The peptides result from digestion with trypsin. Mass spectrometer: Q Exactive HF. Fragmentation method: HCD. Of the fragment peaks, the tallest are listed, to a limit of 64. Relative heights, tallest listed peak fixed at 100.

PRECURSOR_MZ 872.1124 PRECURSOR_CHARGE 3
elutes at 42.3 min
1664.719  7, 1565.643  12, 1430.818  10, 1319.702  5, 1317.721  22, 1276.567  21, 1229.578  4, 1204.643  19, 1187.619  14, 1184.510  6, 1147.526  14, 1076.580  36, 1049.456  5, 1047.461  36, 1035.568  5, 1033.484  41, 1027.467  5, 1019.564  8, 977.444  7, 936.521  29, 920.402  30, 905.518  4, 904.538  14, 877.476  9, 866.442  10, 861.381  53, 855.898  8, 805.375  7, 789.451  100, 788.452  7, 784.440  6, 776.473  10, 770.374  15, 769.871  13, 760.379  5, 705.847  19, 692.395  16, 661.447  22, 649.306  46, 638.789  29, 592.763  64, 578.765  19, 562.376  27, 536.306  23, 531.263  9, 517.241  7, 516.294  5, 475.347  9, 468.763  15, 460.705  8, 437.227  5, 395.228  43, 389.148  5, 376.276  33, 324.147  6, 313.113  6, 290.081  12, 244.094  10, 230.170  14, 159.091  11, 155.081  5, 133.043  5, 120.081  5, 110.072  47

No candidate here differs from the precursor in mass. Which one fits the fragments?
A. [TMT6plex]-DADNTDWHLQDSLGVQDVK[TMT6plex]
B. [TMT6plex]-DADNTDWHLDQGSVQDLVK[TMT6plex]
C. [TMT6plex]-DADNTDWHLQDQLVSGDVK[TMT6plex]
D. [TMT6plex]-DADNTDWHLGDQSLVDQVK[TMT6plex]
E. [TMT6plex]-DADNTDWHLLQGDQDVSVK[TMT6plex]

Answer: E, [TMT6plex]-DADNTDWHLLQGDQDVSVK[TMT6plex].

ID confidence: secure, 99%
Labelled peaks: {"110.072": "H immonium", "159.091": "W immonium", "230.170": "tag ion", "244.094": "internal DQ", "324.147": "internal WH", "376.276": "y1", "437.227": "internal WHL", "475.347": "y2", "531.263": "b3", "562.376": "y3", "592.763": "b8^2", "649.306": "b9^2", "661.447": "y4", "705.847": "b10^2", "769.871": "b11^2", "770.374": "b11^2 13C", "776.473": "y5", "784.440": "y12^2", "855.898": "b13^2", "861.381": "b6", "866.442": "precursor-NH3^3", "877.476": "y13^2", "904.538": "y6", "977.444": "b15^2", "1019.564": "y7", "1047.461": "b7", "1076.580": "y8", "1184.510": "b8", "1187.619": "y9-NH3", "1204.643": "y9", "1317.721": "y10", "1430.818": "y11"}